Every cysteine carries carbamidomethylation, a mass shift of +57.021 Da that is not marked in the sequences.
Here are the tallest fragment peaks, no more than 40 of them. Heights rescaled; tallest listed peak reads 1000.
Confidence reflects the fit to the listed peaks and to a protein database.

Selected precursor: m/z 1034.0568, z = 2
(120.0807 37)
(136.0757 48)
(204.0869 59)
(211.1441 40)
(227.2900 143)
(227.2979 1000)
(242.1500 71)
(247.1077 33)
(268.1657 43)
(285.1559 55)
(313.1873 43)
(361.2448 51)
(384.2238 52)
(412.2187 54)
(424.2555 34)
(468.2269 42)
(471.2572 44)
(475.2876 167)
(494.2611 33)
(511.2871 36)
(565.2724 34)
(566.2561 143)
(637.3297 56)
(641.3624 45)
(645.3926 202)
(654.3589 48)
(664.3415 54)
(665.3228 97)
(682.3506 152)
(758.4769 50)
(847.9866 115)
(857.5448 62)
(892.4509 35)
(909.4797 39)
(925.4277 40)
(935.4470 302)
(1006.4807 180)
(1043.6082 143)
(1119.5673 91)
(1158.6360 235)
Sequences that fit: {"GNSGGPLVNLDGEVIGINTLK": "very likely, 90%"}
Chemical formula: C89H151N25O31
Error: -0.8 ppm
Explained intensity: 43%
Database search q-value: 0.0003
Termini: one end was not made by the enzyme
Residues the ladder does not order: G1-G5, P6-V8, N9-L10, G12-E13, G16-I17, T19-K21
Assignments: 1158.64 [y11+]; 645.39 [y6+]; 475.29 [y4+]; 682.35 [b8+]; 566.26 [b7-NH3+]; 1043.61 [y10+]; 847.99 [y16++]; 665.32 [b8-NH3+]; 857.54 [y8+]; 285.16 [int. GIN]; 664.34 [b8-H2O+]; 361.24 [y3+]; 758.48 [y7+]; 654.36 [a8+]; 268.17 [int. GPL]; 211.14 [int. PL]; 909.48 [b10+]; 892.45 [b10-NH3+]; 424.26 [int. PLVN]; 565.27 [b7-H2O+]

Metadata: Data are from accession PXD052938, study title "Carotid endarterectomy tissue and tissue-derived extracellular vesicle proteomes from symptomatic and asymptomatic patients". Sample: Homo sapiens. Protein cleavage by trypsin. Spectra were recorded on Orbitrap Exploris 480 using HCD fragmentation.